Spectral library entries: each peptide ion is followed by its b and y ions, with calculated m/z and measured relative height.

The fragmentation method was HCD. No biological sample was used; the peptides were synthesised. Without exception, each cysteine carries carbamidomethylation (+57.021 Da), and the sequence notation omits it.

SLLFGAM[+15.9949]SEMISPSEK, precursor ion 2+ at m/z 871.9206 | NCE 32
147.113	9 y(1)
201.123	96 b(2)
276.155	4 y(2)
314.207	55 b(3)
363.187	12 y(3)
460.240	100 y(4)
518.297	2 b(5)
547.272	94 y(5)
577.757	2 y(10)(2+)
589.334	4 b(6)
613.276	3 y(11)(2+)
641.786	2 y(12)(2+)
660.356	23 y(6)
715.321	16 y(13)(2+)
771.863	4 y(14)(2+)
791.397	26 y(7)
920.439	15 y(8)
952.444	4 b(9)
1007.471	40 y(9)
1083.485	3 b(10)
1154.507	19 y(10)
1225.544	13 y(11)
1282.565	48 y(12)
1429.634	23 y(13)
1542.718	5 y(14)

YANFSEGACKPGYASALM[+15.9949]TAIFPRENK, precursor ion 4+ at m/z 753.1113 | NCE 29
131.081	3 y(2)(2+)
147.113	19 y(1)
235.108	91 b(2)
261.156	15 y(2)
349.151	93 b(3)
390.198	5 y(3)
395.714	15 y(6)(2+)
452.256	6 y(7)(2+)
487.775	8 y(8)(2+)
496.219	18 b(4)
538.298	10 y(9)(2+)
583.251	8 b(5)
611.816	21 y(10)(2+)
627.989	12 y(17)(3+)
643.352	66 y(5)
668.358	20 y(11)(2+)
670.687	10 y(18)(3+)
703.877	8 y(12)(2+)
724.031	13 y(19)(3+)
747.393	37 y(13)(2+)
747.710	41 y(20)(3+)
766.717	46 y(21)(3+)
782.911	8 y(14)(2+)
790.421	64 y(6)
809.731	35 y(22)(3+)
838.742	100 y(23)(3+)
887.765	27 y(24)(3+)
903.505	67 y(7)
925.779	40 y(25)(3+)
941.480	67 y(17)(2+)
949.458	28 y(26)(3+)
974.542	37 y(8)
1005.527	9 y(18)(2+)
1075.589	39 y(9)
1149.572	14 y(21)(2+)
1222.625	18 y(10)

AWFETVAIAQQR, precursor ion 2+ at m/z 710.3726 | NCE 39
175.119	27 y(1)
258.124	100 b(2)
303.178	10 y(2)
405.192	9 b(3)
431.236	14 y(3)
502.273	40 y(4)
534.235	2 b(4)
615.357	28 y(5)
635.282	1 b(5)
686.394	63 y(6)
734.351	1 b(6)
785.463	28 y(7)
805.388	1 b(7)
886.510	34 y(8)
1015.553	27 y(9)
1162.621	31 y(10)

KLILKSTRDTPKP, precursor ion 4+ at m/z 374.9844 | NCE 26
116.071	100 y(1)
171.113	1 y(3)(2+)
242.186	7 b(2)
244.166	3 y(2)
301.163	2 y(8)(3+)
314.215	1 b(8)(3+)
341.218	3 y(3)
343.861	3 y(9)(3+)
355.270	12 b(3)
381.556	3 y(10)(3+)
386.240	4 b(10)(3+)
407.725	5 y(7)(2+)
418.591	3 b(11)(3+)
419.250	7 y(11)(3+)
442.266	2 y(4)
451.241	43 y(8)(2+)
456.945	29 y(12)(3+)
461.289	11 b(12)(3+)
468.354	8 b(4)
515.288	15 y(9)(2+)
528.332	2 b(9)(2+)
571.830	11 y(10)(2+)
578.856	11 b(10)(2+)
627.382	23 b(11)(2+)
628.372	8 y(11)(2+)

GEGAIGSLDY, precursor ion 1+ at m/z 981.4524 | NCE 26
244.093	10 b(3)
297.108	22 y(2)
315.130	59 b(4)
410.192	21 y(3)
428.214	49 b(5)
485.235	15 b(6)
497.224	15 y(4)
554.246	69 y(5)
572.267	24 b(7)
667.330	100 y(6)
685.352	33 b(8)
800.378	71 b(9)

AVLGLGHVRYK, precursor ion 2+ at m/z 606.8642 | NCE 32
147.113	4 y(1)
171.113	52 b(2)
284.197	9 b(3)
310.176	5 y(2)
341.218	24 b(4)
351.706	5 y(5)(2+)
380.217	12 y(6)(2+)
436.759	16 y(7)(2+)
452.280	3 b(9)(2+)
454.302	2 b(5)
465.269	55 y(8)(2+)
466.277	15 y(3)
521.811	96 y(9)(2+)
533.811	4 b(10)(2+)
565.346	20 y(4)
571.346	11 y(10)(2+)
648.383	7 b(7)
702.405	23 y(5)
747.451	3 b(8)
759.426	89 y(6)
872.510	21 y(7)
903.552	4 b(9)
929.532	100 y(8)
1042.616	70 y(9)

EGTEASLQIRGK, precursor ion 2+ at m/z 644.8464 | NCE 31
147.113	2 y(1)
187.071	7 b(2)
204.134	7 y(2)
288.119	13 b(3)
357.735	2 y(6)(2+)
360.235	21 y(3)
401.251	4 y(7)(2+)
417.162	7 b(4)
436.769	11 y(8)(2+)
473.319	24 y(4)
488.199	4 b(5)
501.291	12 y(9)(2+)
551.814	18 y(10)(2+)
575.231	2 b(6)
580.325	15 y(11)(2+)
601.378	47 y(5)
688.315	1 b(7)
714.462	39 y(6)
801.494	100 y(7)
816.373	1 b(8)
872.531	75 y(8)
1001.574	29 y(9)
1085.559	3 b(10)
1102.621	4 y(10)
1142.580	2 b(11)
1159.643	2 y(11)

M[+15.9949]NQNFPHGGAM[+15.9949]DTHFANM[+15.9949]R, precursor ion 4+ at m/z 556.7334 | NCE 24
175.119	5 y(1)
262.086	20 b(2)
390.144	12 b(3)
396.185	7 y(6)(2+)
443.187	10 b(7)(2+)
446.708	100 y(7)(2+)
492.875	10 y(13)(3+)
504.222	8 y(8)(2+)
507.234	8 y(4)
525.226	64 y(14)(3+)
573.233	5 b(15)(3+)
574.249	25 y(15)(3+)
612.263	61 y(16)(3+)
613.258	8 y(10)(2+)
651.255	6 b(5)
654.303	18 y(5)
654.949	45 y(17)(3+)
666.758	34 b(12)(2+)
670.280	19 y(12)(2+)
692.964	38 y(18)(3+)
717.282	4 b(13)(2+)
738.809	8 y(13)(2+)
787.335	11 y(14)(2+)
892.409	4 y(7)

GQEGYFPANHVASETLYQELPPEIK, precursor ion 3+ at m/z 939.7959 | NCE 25
147.113	5 y(1)
186.087	26 b(2)
260.197	5 y(2)
315.130	8 b(3)
372.151	2 b(4)
477.269	3 y(8)(2+)
486.292	7 y(4)
535.215	8 b(5)
558.800	4 y(9)(2+)
583.345	100 y(5)
636.294	1 b(12)(2+)
682.283	9 b(6)
696.429	18 y(6)
744.331	2 b(14)(2+)
794.855	5 b(15)(2+)
825.472	16 y(7)
851.397	7 b(16)(2+)
932.929	4 b(17)(2+)
953.530	18 y(8)
996.958	5 b(18)(2+)
1020.026	2 y(18)(2+)
1061.479	8 b(19)(2+)
1068.552	23 y(19)(2+)
1116.594	24 y(9)
1118.021	9 b(20)(2+)
1142.086	16 y(20)(2+)
1166.548	1 b(21)(2+)
1223.618	3 y(21)(2+)
1229.678	5 y(10)
1252.129	9 y(22)(2+)
1271.580	3 b(12)
1279.595	2 b(23)(2+)
1316.650	8 y(23)(2+)
1330.725	4 y(11)
1459.768	1 y(12)
1487.655	1 b(14)
1546.800	2 y(13)
1588.703	1 b(15)
1617.837	2 y(14)
1701.787	2 b(16)